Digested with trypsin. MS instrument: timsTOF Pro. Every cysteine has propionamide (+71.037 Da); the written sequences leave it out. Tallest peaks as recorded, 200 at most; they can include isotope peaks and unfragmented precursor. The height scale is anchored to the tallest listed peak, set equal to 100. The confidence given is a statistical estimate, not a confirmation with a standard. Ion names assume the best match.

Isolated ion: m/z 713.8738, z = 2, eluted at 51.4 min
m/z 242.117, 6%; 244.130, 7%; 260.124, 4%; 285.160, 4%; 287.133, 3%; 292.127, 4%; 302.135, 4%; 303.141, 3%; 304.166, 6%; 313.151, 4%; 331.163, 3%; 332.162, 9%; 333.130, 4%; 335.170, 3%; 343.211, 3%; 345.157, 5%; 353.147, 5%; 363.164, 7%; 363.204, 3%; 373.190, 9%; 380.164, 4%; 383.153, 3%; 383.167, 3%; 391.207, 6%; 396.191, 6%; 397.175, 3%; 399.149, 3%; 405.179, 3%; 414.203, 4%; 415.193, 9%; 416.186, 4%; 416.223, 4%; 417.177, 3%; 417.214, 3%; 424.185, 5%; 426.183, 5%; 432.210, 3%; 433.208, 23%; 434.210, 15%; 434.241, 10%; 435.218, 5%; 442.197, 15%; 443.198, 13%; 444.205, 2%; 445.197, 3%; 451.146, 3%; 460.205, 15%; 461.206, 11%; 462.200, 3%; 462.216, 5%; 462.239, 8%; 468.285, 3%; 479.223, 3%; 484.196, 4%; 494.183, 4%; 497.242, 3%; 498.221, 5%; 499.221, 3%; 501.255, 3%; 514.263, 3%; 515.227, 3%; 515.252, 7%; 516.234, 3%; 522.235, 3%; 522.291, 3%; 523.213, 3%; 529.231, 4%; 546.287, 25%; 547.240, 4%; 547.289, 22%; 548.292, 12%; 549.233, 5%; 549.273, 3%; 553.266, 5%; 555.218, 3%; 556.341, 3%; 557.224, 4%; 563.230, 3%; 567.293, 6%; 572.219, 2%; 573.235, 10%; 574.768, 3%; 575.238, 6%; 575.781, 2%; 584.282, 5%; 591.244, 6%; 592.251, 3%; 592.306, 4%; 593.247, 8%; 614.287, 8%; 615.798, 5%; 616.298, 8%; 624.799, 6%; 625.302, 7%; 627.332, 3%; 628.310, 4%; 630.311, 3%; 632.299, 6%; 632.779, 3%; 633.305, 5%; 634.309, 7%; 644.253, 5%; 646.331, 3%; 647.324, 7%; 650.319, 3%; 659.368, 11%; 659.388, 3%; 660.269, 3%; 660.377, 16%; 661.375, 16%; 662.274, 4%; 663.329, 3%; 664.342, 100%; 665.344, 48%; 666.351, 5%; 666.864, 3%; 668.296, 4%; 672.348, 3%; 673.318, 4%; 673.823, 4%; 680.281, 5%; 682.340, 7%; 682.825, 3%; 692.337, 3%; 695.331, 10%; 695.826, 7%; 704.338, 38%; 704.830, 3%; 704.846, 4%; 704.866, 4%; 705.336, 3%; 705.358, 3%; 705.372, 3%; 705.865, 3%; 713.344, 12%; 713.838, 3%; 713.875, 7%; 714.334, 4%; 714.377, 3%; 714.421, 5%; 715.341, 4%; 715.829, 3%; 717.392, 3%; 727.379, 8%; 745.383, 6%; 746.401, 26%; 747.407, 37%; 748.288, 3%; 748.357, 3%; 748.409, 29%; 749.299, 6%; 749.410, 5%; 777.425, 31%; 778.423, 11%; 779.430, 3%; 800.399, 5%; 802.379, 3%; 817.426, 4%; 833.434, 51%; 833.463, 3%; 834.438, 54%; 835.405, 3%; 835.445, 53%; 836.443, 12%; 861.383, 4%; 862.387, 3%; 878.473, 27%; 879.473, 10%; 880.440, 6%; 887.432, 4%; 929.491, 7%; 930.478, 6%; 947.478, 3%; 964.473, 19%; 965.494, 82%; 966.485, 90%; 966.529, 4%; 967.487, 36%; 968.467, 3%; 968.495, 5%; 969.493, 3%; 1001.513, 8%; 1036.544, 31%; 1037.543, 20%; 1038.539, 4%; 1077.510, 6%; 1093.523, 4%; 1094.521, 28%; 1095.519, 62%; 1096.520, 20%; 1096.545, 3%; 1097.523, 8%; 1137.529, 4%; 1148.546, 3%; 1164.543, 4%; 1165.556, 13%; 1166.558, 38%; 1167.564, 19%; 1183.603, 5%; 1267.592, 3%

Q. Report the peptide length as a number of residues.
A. The peptide is 13 residues long.

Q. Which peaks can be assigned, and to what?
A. 567.293: y(4), 664.342: y(5) +P, 777.425: y(6) +L, 878.473: y(7) +T, 965.494: y(8) +S, 1036.544: y(9) +A, 1183.603: y(10) +F, 592.306: y(10) 2+, 244.130: b(3) +VGS, 462.239: b(5) +FA, 549.273: b(6) +S, 650.319: b(7) +T, 646.331: y(5)-H2O, 647.324: y(5)-NH3, 947.478: y(8)-H2O, 373.190: b(4)-H2O, 632.299: b(7)-H2O, 745.383: b(8)-H2O, 434.241: a(5), 704.866: p-H2O 2+, 705.358: p-NH3 2+, 713.875: p 2+, 260.124: int. AST, 292.127: int. GSF, 363.164: int. GSFA, 633.305: b(7)-H2O iso1, 665.344: y(5) iso1, 666.351: y(5) iso2, 705.372: p-H2O 2+ iso1, 705.865: p-NH3 2+ iso1, 714.377: p 2+ iso1, 778.423: y(6) iso1, 779.430: y(6) iso2, 879.473: y(7) iso1, 1037.543: y(9) iso1, 1038.539: y(9) iso2

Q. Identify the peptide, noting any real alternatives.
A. VGSFASTLPTYQR
Estimated confidence: 0.99

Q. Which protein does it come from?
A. Protein EFR3 homolog B (EFR3B, Q9Y2G0), residues 382 to 394.